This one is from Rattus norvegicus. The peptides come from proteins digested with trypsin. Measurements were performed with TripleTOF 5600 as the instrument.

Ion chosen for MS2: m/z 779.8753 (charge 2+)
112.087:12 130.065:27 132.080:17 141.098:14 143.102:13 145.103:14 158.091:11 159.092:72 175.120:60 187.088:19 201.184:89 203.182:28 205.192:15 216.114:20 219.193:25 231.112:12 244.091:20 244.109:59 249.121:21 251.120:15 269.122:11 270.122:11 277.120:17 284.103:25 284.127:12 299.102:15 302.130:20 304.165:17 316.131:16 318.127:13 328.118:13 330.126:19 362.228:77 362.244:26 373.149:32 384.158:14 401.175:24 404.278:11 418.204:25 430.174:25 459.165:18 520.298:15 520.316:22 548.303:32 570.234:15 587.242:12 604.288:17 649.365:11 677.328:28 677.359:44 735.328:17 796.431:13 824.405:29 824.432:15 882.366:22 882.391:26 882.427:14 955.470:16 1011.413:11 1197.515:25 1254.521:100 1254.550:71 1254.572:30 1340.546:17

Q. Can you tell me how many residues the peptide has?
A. Residues: 9.

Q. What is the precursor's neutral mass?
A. 1557.736 Da, found by subtracting 1.00728 from the m/z and multiplying the difference by 2.

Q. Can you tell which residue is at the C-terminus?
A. Arginine, written R.

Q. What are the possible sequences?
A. [+304.2054]-GWEFMWNER 99%

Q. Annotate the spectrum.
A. 112.087 R-NH3 immonium; 158.091 y1-NH3; 159.092 W immonium; 175.120 y1; 304.165 y2; 362.228 b1; 401.175 y3-NH3; 418.204 y3; 430.174 internal-WNE; 520.316 a2; 548.303 b2; 604.288 y4; 649.365 a3; 677.359 b3; 735.328 y5; 796.431 a4; 824.432 b4; 882.391 y6; 955.470 b5; 1197.515 y8